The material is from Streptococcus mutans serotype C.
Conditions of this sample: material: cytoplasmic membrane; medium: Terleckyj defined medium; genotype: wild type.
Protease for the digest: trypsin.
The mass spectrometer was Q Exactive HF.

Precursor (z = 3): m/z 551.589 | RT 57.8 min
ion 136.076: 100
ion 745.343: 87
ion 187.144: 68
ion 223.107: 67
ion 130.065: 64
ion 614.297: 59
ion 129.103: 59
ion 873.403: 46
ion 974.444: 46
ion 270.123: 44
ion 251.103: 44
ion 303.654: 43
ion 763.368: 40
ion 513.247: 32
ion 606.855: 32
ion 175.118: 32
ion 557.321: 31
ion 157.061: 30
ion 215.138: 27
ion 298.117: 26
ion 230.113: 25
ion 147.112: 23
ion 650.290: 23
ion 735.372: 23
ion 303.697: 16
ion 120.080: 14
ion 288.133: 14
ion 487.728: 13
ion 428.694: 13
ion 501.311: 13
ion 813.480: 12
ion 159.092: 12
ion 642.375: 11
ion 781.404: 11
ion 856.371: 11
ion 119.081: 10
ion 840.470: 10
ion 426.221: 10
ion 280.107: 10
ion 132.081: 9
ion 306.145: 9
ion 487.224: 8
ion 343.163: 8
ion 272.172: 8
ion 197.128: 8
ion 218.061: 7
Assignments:
136.076: imm. Y
745.343: y6
614.297: y5
873.403: y7
974.444: y8
513.247: y4
175.118: y1
298.117: b2-H2O
288.133: a2
487.728: y8^2+
428.694: y7-NH3^2+
159.092: imm. W
856.371: y7-NH3
426.221: y3
Possible identities:
#1 EWSYLTQMTSHNR	confident
Mods: none
Intensity explained: 38%
Cleavages seen: 7 of 12
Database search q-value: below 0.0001
From protein: HPr kinase/phosphorylase (hprK, Q9ZA56)
Residues: 59-71